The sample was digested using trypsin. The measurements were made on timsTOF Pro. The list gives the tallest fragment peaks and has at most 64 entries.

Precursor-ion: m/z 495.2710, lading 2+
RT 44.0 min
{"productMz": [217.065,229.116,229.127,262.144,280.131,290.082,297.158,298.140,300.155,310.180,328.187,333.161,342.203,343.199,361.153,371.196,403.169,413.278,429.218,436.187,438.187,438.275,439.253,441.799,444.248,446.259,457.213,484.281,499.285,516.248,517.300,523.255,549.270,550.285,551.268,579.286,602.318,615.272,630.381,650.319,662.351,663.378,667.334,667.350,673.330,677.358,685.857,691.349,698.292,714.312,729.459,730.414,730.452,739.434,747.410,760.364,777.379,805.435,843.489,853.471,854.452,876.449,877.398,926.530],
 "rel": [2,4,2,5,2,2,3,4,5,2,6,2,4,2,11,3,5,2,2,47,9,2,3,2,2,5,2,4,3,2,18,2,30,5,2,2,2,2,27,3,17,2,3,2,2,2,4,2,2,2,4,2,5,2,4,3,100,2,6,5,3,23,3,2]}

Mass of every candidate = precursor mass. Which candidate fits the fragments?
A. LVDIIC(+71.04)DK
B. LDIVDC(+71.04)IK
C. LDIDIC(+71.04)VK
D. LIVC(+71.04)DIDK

Answer A: LVDIIC(+71.04)DK. The b and y ion matches total 7 for A, 4 for B, 3 for C and 2 for D.

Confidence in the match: 0.95
What each peak is:
229.12: DI internal
262.14: y2
290.08: C(+71.04)D internal
310.18: b3-H2O
328.19: b3
342.20: DII internal
436.19: y3
516.25: DIIC(+71.04) internal
549.27: y4
662.35: y5
760.36: y6-NH3
777.38: y6
876.45: y7